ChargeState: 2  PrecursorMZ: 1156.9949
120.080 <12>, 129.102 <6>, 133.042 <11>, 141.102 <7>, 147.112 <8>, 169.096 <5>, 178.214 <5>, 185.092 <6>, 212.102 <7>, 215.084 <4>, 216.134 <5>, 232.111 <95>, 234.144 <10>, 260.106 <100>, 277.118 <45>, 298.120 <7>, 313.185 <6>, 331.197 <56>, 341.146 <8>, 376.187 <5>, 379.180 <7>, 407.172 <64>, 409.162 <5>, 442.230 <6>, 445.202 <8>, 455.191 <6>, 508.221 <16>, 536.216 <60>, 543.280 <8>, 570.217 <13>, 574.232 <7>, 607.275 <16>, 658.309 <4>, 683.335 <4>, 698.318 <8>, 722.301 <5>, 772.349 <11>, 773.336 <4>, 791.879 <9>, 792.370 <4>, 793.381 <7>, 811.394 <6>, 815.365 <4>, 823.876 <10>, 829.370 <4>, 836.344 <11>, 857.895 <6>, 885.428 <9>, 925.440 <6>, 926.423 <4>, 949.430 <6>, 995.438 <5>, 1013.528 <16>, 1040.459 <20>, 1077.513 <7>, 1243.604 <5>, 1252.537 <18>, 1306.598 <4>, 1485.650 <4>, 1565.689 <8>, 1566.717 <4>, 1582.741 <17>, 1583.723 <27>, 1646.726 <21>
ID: C[Carbamidomethyl]VFEMPNENDKLNDM[Oxidation]EPSK
Match confidence: almost certain
Modified residues: carbamidomethylation on C1 and oxidation on M15; Calculated monoisotopic mass: 2311.9759 Da; Precursor mass error: -0.3 ppm; Intensity explained: 78%; Backbone bonds with an ion: 13 of 18; Neutral mass: 2311.975 Da
Peak labels: 260.106 is b2 | 232.111 is a2 | 407.172 is b3 | 536.216 is b4 | 331.197 is y3 | 277.118 is int FE | 1646.726 is y14 | 1582.741 is y14-CH4SO | 1013.528 is y9-CH4SO | 607.275 is y5 | 508.221 is a4 | 570.217 is int PNEND | 120.080 is imm(F) | 133.042 is a1 | 772.349 is y7-CH4SO | 836.344 is y7 | 234.144 is y2 | 823.876 is y14^2+ | 885.428 is y8-CH4SO | 543.280 is y5-CH4SO | 341.146 is int PNE | 147.112 is y1 | 212.102 is int PN | 379.180 is a3 | 1077.513 is y9 | 949.430 is y8 | 129.102 is y1-H2O | 313.185 is y3-H2O | 185.092 is int PS | 455.191 is int PNEN | 442.230 is y4-H2O | 216.134 is y2-H2O | 722.301 is y6 | 376.187 is int VFE | 815.365 is y14-NH3^2+ | 1306.598 is y11

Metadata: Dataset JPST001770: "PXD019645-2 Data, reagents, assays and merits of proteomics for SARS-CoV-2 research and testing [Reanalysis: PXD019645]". Cell line proteomes, deep-scale with peptide fractionation; LC-MS/MS on an Orbitrap Fusion Lumos; reanalysed with MaxQuant. The digestion used trypsin. The experiment used Orbitrap Fusion Lumos as its mass spectrometer.